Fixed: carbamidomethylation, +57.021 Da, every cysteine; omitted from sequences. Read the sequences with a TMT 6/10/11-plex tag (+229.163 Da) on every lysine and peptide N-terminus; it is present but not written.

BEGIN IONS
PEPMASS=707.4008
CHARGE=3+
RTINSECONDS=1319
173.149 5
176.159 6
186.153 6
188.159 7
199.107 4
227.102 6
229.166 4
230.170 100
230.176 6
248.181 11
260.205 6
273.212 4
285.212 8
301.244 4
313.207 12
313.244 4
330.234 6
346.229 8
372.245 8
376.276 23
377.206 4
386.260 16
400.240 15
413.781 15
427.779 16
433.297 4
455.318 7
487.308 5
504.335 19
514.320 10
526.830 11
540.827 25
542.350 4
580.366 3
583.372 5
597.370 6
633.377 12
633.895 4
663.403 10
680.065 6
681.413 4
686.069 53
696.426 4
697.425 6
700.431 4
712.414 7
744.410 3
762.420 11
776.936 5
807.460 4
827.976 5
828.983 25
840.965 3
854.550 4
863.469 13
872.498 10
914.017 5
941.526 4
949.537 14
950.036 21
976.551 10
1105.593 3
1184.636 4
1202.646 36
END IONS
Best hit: M[+15.9949]SPKPELTEEQK
Confidence: 99%
Competing matches: none found
Modified residues: oxidation on M1
Precursor mass error: +0.1 ppm
Bonds covered: 10 of 11
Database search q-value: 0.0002
Source protein: Centrin 2 (Cetn2, G3V9W0)
Species: Rattus norvegicus
Precursor neutral mass: 2119.181 Da
Peak identities: y1 376.276; y2 504.335; y3 633.377; y4 762.420; y5 863.469; y6 976.551; y7 1105.593; y8 1202.646; y10++ 828.983; y11++ 872.498; b1 377.206; b9++ 744.410; y2-NH3 487.308; y8-H2O 1184.636; b2-CH4SO 400.240; b4-CH4SO 854.550; p-CH4SO+++ 686.069; int(SPK) 542.350; int(PKPE) 681.413; whole tag 230.170

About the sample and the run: Source species: Rattus norvegicus. Peptides were generated by digestion with trypsin. Data were collected with HCD fragmentation on Orbitrap Fusion.